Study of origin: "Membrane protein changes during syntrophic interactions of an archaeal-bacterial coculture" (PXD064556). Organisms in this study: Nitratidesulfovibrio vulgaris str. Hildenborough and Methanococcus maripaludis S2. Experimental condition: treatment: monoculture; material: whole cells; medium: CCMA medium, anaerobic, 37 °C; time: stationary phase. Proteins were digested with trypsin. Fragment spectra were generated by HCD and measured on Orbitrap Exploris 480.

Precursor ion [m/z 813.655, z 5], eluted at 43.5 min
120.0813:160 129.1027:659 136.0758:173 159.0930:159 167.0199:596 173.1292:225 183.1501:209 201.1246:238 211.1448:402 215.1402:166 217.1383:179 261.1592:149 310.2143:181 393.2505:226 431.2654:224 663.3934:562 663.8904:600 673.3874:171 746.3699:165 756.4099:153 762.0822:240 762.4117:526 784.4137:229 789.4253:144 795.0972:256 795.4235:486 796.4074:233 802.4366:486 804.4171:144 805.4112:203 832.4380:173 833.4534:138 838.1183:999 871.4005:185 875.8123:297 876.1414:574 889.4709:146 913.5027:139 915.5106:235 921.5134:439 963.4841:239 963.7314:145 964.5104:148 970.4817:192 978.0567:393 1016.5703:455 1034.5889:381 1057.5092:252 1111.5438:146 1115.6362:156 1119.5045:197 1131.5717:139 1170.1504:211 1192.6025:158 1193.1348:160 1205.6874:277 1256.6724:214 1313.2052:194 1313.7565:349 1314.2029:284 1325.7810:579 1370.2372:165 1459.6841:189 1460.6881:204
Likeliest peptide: KIYVIVDRQEGAKENLAENNVELIPLVTIEELGLNK
Confidence: strong
PTMs: none
Theoretical neutral mass: 4063.2205 Da
Bonds covered: 11 of 35
Observed mass: 4063.239 Da
Residues the ladder does not order: K1-Q9, E10-N20, E22-L23, P25-V27, E31-L32, G33-L34, N35-K36
Fragment assignments:
120.0813 160 n/a
129.1027 659 y1-H2O
136.0758 173 Y immonium
159.0930 159 n/a
167.0199 596 n/a
173.1292 225 n/a
183.1501 209 n/a
201.1246 238 n/a
211.1448 402 n/a
215.1402 166 n/a
217.1383 179 n/a
261.1592 149 y2
310.2143 181 int(PLV)
393.2505 226 n/a
431.2654 224 y4
663.3934 562 y12++
663.8904 600 y12++ iso1
673.3874 171 y6
746.3699 165 n/a
756.4099 153 n/a
762.0822 240 n/a
762.4117 526 b20+++
784.4137 229 y7-H2O
789.4253 144 n/a
795.0972 256 n/a
795.4235 486 b21+++
796.4074 233 n/a
802.4366 486 y7
804.4171 144 n/a
805.4112 203 n/a
832.4380 173 n/a
833.4534 138 n/a
838.1183 999 n/a
871.4005 185 n/a
875.8123 297 n/a
876.1414 574 b23+++
889.4709 146 n/a
913.5027 139 n/a
915.5106 235 y8
921.5134 439 n/a
963.4841 239 n/a
963.7314 145 n/a
964.5104 148 n/a
970.4817 192 n/a
978.0567 393 n/a
1016.5703 455 y9
1034.5889 381 n/a
1057.5092 252 n/a
1111.5438 146 n/a
1115.6362 156 b9
1119.5045 197 n/a
1131.5717 139 n/a
1170.1504 211 n/a
1192.6025 158 n/a
1193.1348 160 n/a
1205.6874 277 n/a
1256.6724 214 n/a
1313.2052 194 n/a
1313.7565 349 n/a
1314.2029 284 n/a
1325.7810 579 y12
1370.2372 165 b24++
1459.6841 189 n/a
1460.6881 204 n/a